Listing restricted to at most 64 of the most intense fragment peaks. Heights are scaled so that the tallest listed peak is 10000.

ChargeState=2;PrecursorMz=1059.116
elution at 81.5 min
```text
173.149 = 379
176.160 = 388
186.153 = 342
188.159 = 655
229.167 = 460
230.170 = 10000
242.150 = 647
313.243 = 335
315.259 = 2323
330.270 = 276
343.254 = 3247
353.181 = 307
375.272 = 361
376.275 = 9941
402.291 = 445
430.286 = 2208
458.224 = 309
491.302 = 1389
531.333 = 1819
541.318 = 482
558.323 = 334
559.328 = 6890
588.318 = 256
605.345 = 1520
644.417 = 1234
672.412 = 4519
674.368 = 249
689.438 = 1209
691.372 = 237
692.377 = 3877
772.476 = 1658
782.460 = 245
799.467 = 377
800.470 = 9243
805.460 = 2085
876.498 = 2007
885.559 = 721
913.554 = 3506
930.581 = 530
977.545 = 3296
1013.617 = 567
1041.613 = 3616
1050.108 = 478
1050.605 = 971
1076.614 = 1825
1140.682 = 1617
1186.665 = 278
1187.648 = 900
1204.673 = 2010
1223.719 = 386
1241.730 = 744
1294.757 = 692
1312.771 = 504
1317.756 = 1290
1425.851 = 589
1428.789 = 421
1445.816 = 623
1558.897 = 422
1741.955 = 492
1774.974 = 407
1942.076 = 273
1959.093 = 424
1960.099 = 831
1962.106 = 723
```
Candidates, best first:
1. (tmt)-LSELQIQVTALSNDK(tmt) (99%)
Mods: a TMT 6/10/11-plex tag on the N-terminus and a TMT 6/10/11-plex tag on K15; Share of listed intensity explained: 92%; Source protein: Paramyosin (A0A286QYA2); Location: 636-650; Residues the ladder does not order: none
Fragment assignments: 230.17 [tag ion], 242.15 [int LQ], 315.26 [a1], 343.25 [b1], 376.28 [y1], 402.29 [a2], 430.29 [b2], 458.22 [int SELQ], 491.30 [y2], 531.33 [a3], 541.32 [b3-H2O], 559.33 [b3], 588.32 [y3-NH3], 605.35 [y3], 644.42 [a4], 672.41 [b4], 674.37 [y4-H2O], 692.38 [y4], 772.48 [a5], 782.46 [b5-H2O], 800.47 [b5], 805.46 [y5], 876.50 [y6], 885.56 [a6], 913.55 [b6], 977.55 [y7], 1013.62 [a7], 1041.61 [b7], 1050.11 [p-H2O++], 1050.61 [p-NH3++], 1076.61 [y8], 1140.68 [b8], 1186.67 [y9-H2O], 1187.65 [y9-NH3], 1204.67 [y9], 1223.72 [b9-H2O], 1241.73 [b9], 1294.76 [b10-H2O], 1312.77 [b10], 1317.76 [y10], 1425.85 [b11], 1428.79 [y11-NH3], 1445.82 [y11], 1558.90 [y12], 1741.96 [b14], 1774.97 [y14]

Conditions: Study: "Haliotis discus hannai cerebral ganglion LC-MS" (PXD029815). The biological material was derived from Haliotis discus hannai. Recorded for this sample: run type: fraction series; material: cerebral ganglion; time of day: 00:00 (group D) and 12:00 (group L) mixed in TMT set. Digestion of the proteins employed trypsin. MS instrument: LTQ FT | fragmentation: HCD.